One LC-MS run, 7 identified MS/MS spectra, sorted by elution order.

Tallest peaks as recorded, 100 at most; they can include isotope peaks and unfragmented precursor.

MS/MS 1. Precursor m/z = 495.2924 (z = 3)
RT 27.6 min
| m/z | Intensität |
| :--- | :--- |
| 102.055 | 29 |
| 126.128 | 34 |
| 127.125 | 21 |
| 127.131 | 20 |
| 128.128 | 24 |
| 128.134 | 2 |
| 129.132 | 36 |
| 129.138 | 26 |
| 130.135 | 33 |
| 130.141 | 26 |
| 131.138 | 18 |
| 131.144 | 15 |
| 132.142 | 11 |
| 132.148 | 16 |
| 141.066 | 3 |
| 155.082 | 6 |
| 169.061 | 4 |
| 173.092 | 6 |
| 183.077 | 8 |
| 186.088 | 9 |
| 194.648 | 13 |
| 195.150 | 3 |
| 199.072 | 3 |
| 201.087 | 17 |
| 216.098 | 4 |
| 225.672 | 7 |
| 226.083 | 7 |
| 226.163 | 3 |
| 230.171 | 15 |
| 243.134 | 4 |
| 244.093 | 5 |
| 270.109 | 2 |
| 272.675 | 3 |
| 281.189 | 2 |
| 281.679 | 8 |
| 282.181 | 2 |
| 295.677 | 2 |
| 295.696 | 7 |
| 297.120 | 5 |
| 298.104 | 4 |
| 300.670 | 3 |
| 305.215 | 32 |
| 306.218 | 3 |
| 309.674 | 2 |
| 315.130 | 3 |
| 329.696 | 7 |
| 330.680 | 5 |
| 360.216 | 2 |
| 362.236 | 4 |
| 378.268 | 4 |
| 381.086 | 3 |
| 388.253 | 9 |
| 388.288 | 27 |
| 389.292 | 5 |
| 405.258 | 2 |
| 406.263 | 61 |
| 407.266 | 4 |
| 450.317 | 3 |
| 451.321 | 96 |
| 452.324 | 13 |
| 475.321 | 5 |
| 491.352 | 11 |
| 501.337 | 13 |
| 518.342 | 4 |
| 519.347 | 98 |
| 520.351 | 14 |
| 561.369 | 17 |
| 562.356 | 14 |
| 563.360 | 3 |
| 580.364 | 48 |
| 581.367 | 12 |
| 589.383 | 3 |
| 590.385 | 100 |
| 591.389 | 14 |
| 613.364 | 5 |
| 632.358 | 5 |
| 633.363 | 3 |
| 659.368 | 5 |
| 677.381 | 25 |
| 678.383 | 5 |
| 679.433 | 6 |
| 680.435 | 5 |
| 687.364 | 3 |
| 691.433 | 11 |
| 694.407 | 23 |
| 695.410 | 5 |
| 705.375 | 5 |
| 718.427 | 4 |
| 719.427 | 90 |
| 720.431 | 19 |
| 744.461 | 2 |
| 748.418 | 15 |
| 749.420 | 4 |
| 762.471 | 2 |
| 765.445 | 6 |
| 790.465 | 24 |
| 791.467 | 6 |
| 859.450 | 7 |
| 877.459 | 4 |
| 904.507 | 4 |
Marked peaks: 451.321 y1 +K[TMTpro], 226.163 y1++, 580.364 y2 +E, 694.407 y3 +N, 765.445 y4 +A, 406.263 b1 +[TMTpro]-T, 519.347 b2 +I, 590.385 b3 +A, 719.427 b4 +E, 790.465 b5 +A, 904.507 b6 +N, 562.356 y2-H2O, 281.679 y2-H2O++, 677.381 y3-NH3, 748.418 y4-NH3, 877.459 y5-NH3, 501.337 b2-H2O, 378.268 a1, 491.352 a2, 691.433 a4, 762.471 a5, 173.092 int(AE-CO), 183.077 int(AE-H2O), 186.088 int(AN), 201.087 int(AE), 216.098 int(NE-CO), 226.083 int(NE-H2O), 244.093 int(NE), 297.120 int(EAN-H2O), 315.130 int(EAN), 102.055 imm. E, 305.215 tag ion, 126.128 reporter, 127.125 reporter, 127.131 reporter, 128.128 reporter, 128.134 reporter, 129.132 reporter, 129.138 reporter, 130.135 reporter, 130.141 reporter, 131.138 reporter, 131.144 reporter, 132.142 reporter, 132.148 reporter, 282.181 y2-H2O++ M+1, 306.218 tag ion M+1, 407.266 b1 M+1, 452.324 y1 M+1, 520.351 b2 M+1, 563.360 y2-H2O M+1, 581.367 y2 M+1, 591.389 b3 M+1, 678.383 y3-NH3 M+1, 695.410 y3 M+1, 720.431 b4 M+1, 749.420 y4-NH3 M+1, 791.467 b5 M+1
Sequence: [TMTpro]-TIAEANEK[TMTpro]
Confidence: 99%
Other possibilities: none
Molecular formula: C52[13C]14H112N12[15N]4O21
Error: +1.0 ppm
Neutral mass: 1482.855 Da

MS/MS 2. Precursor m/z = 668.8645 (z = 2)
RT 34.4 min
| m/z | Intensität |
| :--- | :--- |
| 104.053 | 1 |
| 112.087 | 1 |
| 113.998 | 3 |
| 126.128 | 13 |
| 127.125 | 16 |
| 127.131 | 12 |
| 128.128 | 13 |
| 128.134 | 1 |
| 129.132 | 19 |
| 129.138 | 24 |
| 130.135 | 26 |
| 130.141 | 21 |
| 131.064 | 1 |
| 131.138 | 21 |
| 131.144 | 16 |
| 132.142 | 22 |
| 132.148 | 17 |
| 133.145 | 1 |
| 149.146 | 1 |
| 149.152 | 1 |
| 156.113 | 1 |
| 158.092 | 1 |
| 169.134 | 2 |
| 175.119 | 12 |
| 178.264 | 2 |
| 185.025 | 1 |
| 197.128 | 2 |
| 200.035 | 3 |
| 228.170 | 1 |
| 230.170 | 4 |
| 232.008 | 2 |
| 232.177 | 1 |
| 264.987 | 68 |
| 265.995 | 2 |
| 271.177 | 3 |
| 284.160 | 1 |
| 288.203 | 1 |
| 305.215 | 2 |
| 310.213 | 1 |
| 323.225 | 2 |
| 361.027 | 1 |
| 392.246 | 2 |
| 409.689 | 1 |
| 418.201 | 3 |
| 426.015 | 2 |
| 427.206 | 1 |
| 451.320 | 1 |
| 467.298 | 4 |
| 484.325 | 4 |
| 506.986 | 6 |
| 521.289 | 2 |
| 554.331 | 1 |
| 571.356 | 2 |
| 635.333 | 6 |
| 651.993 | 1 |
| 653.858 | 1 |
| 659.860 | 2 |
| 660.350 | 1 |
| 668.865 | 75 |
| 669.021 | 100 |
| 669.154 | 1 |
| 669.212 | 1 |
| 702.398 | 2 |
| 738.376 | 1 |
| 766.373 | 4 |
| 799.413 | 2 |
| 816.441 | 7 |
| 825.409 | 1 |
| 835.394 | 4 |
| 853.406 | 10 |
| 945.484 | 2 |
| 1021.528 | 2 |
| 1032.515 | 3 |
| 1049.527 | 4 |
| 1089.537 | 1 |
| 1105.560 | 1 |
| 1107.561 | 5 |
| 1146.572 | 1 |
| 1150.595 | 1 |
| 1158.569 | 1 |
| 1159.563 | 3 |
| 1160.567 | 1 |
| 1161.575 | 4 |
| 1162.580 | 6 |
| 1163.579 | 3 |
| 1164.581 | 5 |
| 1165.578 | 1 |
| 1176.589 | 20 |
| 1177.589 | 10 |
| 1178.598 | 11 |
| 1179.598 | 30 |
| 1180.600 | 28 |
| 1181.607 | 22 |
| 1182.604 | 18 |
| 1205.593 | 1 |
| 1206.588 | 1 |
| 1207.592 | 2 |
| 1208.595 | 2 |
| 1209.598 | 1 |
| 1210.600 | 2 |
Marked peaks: 175.119 y1 +R, 288.203 y2 +L, 484.325 y4 +PV, 571.356 y5 +S, 702.398 y6 +M, 816.441 y7 +N, 945.484 y8 +E, 392.246 b1 +[TMTpro]-S, 521.289 b2 +E, 635.333 b3 +N, 766.373 b4 +M, 853.406 b5 +S, 1049.527 b7 +PV, 158.092 y1-NH3, 271.177 y2-NH3, 467.298 y4-NH3, 554.331 y5-NH3, 799.413 y7-NH3, 835.394 b5-H2O, 738.376 a4, 825.409 a5, 1021.528 a7, 659.860 precursor-H2O++, 660.350 precursor-NH3++, 668.865 precursor++, 284.160 int(SPV), 310.213 int(PVL), 104.053 imm. M, 112.087 imm. R-NH3, 305.215 tag ion, 126.128 reporter, 127.125 reporter, 127.131 reporter, 128.128 reporter, 128.134 reporter, 129.132 reporter, 129.138 reporter, 130.135 reporter, 130.141 reporter, 131.138 reporter, 131.144 reporter, 132.142 reporter, 132.148 reporter, 133.145 reporter
Sequence: [TMTpro]-SENMSPVLR
Confidence: 99%
Other possibilities: none
Molecular formula: C50[13C]7H98N14[15N]2O18S
Error: +0.2 ppm
Neutral mass: 1335.714 Da

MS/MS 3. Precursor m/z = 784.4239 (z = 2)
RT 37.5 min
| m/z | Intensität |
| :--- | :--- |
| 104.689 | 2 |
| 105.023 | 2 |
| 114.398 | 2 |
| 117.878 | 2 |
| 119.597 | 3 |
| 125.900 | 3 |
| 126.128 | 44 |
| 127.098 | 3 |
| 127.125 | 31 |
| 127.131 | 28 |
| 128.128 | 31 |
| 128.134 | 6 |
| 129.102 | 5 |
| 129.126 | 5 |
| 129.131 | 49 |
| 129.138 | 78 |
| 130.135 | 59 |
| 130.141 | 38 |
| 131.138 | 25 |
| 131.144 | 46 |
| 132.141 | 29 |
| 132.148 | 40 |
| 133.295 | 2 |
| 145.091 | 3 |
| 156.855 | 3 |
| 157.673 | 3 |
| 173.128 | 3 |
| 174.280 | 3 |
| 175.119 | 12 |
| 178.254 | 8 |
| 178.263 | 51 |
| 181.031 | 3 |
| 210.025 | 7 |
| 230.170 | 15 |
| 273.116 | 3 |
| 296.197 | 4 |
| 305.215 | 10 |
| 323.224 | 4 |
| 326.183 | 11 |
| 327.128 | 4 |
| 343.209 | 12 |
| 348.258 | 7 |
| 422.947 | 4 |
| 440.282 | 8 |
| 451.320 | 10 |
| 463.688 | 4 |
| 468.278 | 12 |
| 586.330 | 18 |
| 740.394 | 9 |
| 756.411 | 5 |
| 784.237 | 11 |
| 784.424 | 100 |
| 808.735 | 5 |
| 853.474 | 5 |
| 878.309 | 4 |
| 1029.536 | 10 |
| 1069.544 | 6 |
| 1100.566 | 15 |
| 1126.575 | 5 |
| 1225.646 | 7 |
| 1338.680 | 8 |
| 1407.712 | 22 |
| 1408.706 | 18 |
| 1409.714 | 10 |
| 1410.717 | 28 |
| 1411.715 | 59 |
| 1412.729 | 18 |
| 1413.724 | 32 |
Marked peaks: 175.119 y1 +R, 343.209 y3 +PA, 586.330 y6 +SGV, 1029.536 y10, 1100.566 y11 +A, 468.278 b1 +[TMTpro]-Y, 740.394 b4 +ASN, 853.474 b5 +L, 1069.544 b7 +ES, 1126.575 b8 +G, 1225.646 b9 +V, 326.183 y3-NH3, 440.282 a1, 784.424 precursor++, 305.215 tag ion, 126.128 reporter, 127.125 reporter, 127.131 reporter, 128.128 reporter, 128.134 reporter, 129.126 reporter, 129.131 reporter, 129.138 reporter, 130.135 reporter, 130.141 reporter, 131.138 reporter, 131.144 reporter, 132.141 reporter, 132.148 reporter
Sequence: [TMTpro]-YASNLESGVPAR
Confidence: 99%
Other possibilities: none
Molecular formula: C62[13C]7H111N17[15N]2O22
Error: +0.4 ppm
Neutral mass: 1566.833 Da

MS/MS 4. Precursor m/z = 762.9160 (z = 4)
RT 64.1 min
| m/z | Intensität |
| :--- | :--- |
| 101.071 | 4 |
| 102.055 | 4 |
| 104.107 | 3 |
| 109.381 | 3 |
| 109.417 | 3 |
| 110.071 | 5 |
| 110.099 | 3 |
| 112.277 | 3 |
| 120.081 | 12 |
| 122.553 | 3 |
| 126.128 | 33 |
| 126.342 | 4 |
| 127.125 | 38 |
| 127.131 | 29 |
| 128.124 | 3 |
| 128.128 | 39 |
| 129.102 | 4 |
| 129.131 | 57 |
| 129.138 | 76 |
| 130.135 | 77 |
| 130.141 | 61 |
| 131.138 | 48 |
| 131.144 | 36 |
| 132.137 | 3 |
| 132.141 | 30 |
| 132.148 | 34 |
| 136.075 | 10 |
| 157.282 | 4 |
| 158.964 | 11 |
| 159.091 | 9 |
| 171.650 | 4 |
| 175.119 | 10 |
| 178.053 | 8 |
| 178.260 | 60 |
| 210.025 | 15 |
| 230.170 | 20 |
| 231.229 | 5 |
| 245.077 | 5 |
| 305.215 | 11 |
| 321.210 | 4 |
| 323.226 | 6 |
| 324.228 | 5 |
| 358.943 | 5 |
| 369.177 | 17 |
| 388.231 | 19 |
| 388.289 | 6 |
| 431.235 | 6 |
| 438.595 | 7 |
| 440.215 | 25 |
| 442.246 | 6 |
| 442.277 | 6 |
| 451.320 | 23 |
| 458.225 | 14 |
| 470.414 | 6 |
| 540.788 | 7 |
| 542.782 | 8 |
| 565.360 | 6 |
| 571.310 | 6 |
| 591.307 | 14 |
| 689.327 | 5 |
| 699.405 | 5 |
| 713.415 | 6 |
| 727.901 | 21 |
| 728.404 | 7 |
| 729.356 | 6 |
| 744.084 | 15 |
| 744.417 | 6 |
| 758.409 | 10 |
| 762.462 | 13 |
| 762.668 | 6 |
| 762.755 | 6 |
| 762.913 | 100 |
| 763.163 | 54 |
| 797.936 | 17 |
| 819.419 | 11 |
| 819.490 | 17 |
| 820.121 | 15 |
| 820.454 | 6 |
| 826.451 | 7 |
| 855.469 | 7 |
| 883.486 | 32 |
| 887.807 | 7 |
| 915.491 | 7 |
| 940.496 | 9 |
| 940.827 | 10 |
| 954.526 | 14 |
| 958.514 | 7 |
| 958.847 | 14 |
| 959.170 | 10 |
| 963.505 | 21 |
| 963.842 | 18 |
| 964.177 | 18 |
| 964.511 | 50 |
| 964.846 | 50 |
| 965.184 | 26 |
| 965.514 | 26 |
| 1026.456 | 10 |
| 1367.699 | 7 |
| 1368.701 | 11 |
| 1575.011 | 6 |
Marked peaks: 175.119 y1 +R, 388.231 y3 +VN, 689.327 y6 +GED, 727.901 y10++, 744.084 y14+++, 820.121 y16+++ +LD, 591.307 b3 +[TMTpro]-NGD, 819.419 b5 +LD, 797.936 b9++, 964.511 b12++ +YVA, 887.807 b16+++, 958.847 b18+++ +VN, 758.409 precursor-H2O++++, 762.913 precursor++++, 102.055 imm. E, 136.075 imm. Y, 305.215 tag ion, 126.128 reporter, 127.125 reporter, 127.131 reporter, 128.124 reporter, 128.128 reporter, 129.131 reporter, 129.138 reporter, 130.135 reporter, 130.141 reporter, 131.138 reporter, 131.144 reporter, 132.137 reporter, 132.141 reporter, 132.148 reporter, 728.404 y10++ M+1, 744.417 y14+++ M+1, 763.163 precursor++++ M+1, 820.454 y16+++ M+1
Sequence: [TMTpro]-NGDLDEVK[TMTpro]DYVAK[TMTpro]GEDVNR
Confidence: 90%
Other possibilities: none
Molecular formula: C113[13C]21H217N29[15N]6O44
Error: +0.1 ppm
Neutral mass: 3047.635 Da

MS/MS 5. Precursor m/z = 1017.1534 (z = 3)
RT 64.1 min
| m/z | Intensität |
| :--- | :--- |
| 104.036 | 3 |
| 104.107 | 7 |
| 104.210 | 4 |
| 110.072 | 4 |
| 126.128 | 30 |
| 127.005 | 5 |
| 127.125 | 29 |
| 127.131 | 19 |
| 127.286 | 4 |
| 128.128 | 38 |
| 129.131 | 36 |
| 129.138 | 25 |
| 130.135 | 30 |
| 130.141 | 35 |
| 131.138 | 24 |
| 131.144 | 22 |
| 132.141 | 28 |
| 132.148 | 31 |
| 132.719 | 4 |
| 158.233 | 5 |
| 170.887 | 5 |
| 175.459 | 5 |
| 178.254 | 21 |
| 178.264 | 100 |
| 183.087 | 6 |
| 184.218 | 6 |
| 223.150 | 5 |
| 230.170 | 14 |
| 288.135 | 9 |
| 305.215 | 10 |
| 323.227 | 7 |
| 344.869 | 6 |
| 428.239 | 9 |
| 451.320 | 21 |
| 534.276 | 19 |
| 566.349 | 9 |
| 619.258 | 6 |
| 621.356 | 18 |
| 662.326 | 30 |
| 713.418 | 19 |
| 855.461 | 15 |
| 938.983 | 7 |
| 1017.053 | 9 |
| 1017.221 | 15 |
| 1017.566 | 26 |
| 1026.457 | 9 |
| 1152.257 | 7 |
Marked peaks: 451.320 y1 +K[TMTpro], 566.349 y2 +D, 713.418 y3 +F, 621.356 b4, 855.461 b6 +PH, 428.239 b6++, 534.276 b8++ +PD, 1026.457 b18++, 110.072 imm. H, 305.215 tag ion, 126.128 reporter, 127.125 reporter, 127.131 reporter, 128.128 reporter, 129.131 reporter, 129.138 reporter, 130.135 reporter, 130.141 reporter, 131.138 reporter, 131.144 reporter, 132.141 reporter, 132.148 reporter
Sequence: [TMTpro]-ASTGPHPDAPEDAGADEEWVFDK[TMTpro]
Confidence: 90%
Other possibilities: none
Molecular formula: C122[13C]14H199N29[15N]4O46
Error: -7.0 ppm
Neutral mass: 3048.438 Da

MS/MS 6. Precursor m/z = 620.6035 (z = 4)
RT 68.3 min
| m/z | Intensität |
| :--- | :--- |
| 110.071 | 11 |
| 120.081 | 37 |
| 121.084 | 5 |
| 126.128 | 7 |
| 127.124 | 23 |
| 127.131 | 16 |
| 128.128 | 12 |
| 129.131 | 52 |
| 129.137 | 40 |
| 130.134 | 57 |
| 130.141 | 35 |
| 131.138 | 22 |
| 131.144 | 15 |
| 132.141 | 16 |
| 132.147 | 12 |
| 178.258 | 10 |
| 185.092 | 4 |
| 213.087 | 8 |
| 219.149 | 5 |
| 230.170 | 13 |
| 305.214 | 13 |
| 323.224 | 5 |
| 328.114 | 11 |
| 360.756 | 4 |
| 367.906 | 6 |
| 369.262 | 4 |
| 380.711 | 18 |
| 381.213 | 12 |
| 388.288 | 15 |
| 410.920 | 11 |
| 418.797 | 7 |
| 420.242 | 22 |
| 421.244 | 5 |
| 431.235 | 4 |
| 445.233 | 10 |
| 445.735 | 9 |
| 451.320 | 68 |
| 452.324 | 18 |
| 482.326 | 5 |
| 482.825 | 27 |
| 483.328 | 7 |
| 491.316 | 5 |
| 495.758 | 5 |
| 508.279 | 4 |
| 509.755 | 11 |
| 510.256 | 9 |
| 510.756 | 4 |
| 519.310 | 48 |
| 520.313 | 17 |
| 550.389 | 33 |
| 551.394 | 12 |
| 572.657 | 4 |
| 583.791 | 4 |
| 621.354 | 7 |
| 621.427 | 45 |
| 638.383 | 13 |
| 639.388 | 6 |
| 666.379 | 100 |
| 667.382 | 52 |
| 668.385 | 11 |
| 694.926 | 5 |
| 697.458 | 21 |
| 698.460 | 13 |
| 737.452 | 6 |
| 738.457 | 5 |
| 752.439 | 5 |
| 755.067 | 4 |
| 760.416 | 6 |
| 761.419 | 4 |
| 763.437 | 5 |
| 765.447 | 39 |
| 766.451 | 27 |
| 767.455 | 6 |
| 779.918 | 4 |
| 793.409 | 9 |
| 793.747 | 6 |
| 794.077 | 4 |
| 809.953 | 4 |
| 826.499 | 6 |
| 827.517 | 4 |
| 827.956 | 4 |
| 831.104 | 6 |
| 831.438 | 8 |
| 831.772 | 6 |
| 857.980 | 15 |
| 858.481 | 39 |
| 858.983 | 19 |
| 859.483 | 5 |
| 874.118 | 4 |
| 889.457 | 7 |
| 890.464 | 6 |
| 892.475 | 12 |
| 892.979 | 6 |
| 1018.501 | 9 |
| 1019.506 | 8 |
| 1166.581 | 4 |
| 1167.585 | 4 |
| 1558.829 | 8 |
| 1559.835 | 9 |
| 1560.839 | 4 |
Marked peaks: 451.320 y1 +K[TMTpro], 550.389 y2 +V, 697.458 y3 +F, 826.499 y4 +E, 857.980 y9++, 420.242 b1 +[TMTpro]-D, 519.310 b2 +V, 666.379 b3 +F, 765.447 b4 +V, 491.316 a2, 638.383 a3, 737.452 a4, 185.092 int(PD-CO), 213.087 int(PD), 328.114 int(PDD), 760.416 int(PDDK[TMTpro]), 889.457 int(PDDK[TMTpro]E), 1018.501 int(PDDK[TMTpro]EE), 120.081 imm. F, 305.214 tag ion, 126.128 reporter, 127.124 reporter, 127.131 reporter, 128.128 reporter, 129.131 reporter, 129.137 reporter, 130.134 reporter, 130.141 reporter, 131.138 reporter, 131.144 reporter, 132.141 reporter, 132.147 reporter, 121.084 imm. F M+1, 421.244 b1 M+1, 452.324 y1 M+1, 520.313 b2 M+1, 551.394 y2 M+1, 639.388 a3 M+1, 667.382 b3 M+1, 668.385 b3 M+2, 698.460 y3 M+1, 738.457 a4 M+1, 761.419 int(PDDK[TMTpro]) M+1, 766.451 b4 M+1, 767.455 b4 M+2, 890.464 int(PDDK[TMTpro]E) M+1, 1019.506 int(PDDK[TMTpro]EE) M+1
Sequence: [TMTpro]-DVFVPDDK[TMTpro]EEFVK[TMTpro]
Confidence: 99%
Other possibilities: none
Molecular formula: C96[13C]21H182N18[15N]6O33
Error: +0.9 ppm
Neutral mass: 2478.385 Da

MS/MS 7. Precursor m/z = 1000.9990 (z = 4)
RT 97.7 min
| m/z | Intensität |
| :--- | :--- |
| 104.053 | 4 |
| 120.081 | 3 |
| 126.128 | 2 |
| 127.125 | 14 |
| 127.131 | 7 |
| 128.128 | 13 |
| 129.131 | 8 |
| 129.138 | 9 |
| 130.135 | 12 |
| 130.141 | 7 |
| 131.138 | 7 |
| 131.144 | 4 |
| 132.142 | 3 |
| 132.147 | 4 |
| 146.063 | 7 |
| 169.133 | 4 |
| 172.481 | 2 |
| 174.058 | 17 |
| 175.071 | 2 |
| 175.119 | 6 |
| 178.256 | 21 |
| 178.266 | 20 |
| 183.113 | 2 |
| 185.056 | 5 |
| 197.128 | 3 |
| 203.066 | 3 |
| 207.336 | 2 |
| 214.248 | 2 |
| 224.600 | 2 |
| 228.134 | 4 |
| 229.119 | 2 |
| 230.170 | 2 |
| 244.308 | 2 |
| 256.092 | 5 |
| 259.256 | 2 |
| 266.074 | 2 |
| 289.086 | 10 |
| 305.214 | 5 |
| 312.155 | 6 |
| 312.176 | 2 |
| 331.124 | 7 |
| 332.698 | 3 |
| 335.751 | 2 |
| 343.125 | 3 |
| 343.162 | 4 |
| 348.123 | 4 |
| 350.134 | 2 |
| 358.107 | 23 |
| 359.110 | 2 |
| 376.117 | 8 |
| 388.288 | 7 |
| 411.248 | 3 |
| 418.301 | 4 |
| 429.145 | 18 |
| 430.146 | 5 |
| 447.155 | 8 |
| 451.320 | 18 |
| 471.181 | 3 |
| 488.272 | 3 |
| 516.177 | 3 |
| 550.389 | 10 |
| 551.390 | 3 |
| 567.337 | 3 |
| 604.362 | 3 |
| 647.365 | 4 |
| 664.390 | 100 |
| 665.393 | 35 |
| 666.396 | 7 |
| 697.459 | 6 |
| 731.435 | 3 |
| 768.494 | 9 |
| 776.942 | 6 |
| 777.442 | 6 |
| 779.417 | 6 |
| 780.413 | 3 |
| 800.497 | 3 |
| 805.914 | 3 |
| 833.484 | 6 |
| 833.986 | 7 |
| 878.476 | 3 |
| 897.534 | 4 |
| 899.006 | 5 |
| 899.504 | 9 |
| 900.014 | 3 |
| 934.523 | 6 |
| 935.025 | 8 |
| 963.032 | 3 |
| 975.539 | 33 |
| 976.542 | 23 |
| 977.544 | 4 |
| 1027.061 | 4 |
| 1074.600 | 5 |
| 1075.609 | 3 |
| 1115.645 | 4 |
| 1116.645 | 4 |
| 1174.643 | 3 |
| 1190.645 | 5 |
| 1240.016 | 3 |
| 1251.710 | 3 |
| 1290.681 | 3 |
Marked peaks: 175.119 y1 +R, 312.176 y2 +H, 411.248 y3 +V, 567.337 y5 +GV, 664.390 y6 +P, 332.698 y6++, 779.417 y7 +D, 975.539 y9 +PV, 488.272 y9++, 1074.600 y10 +V, 1290.681 y12 +TD, 174.058 b1 +[Acetyl]-M, 289.086 b2 +D, 376.117 b3 +S, 447.155 b4 +A, 647.365 y6-NH3, 358.107 b3-H2O, 429.145 b4-H2O, 516.177 b5-H2O, 146.063 a1, 348.123 a3, 169.133 int(VP-CO), 175.071 int(DS-CO), 185.056 int(DS-H2O), 197.128 int(VP), 203.066 int(DS), 228.134 int(IN), 229.119 int(DI), 312.155 int(DVP), 331.124 int(SQD), 343.162 int(DIN), 350.134 int(SDF), 731.435 int(SPNK[TMTpro]), 800.497 int(PNK[TMTpro]GV), 104.053 imm. M, 120.081 imm. F, 305.214 tag ion, 126.128 reporter, 127.125 reporter, 127.131 reporter, 128.128 reporter, 129.131 reporter, 129.138 reporter, 130.135 reporter, 130.141 reporter, 131.138 reporter, 131.144 reporter, 132.142 reporter, 132.147 reporter, 359.110 b3-H2O M+1, 430.146 b4-H2O M+1, 665.393 y6 M+1, 666.396 y6 M+2, 976.542 y9 M+1, 977.544 y9 M+2, 1075.609 y10 M+1
Sequence: [Acetyl]-MDSASQDINLNSPNK[TMTpro]GVLSDFMTDVPVDPGVVHR
Confidence: 90%
Other possibilities: none
Molecular formula: C165[13C]7H275N45[15N]2O58S2
Error: +0.9 ppm
Neutral mass: 3999.967 Da

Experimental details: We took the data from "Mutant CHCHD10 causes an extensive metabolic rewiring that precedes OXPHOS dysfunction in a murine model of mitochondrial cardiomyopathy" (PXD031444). The sample derives from Mus musculus. Sample details: material: heart. Digest: trypsin. The peptide ions were fragmented by HCD; the mass spectrometer was Orbitrap Fusion Lumos.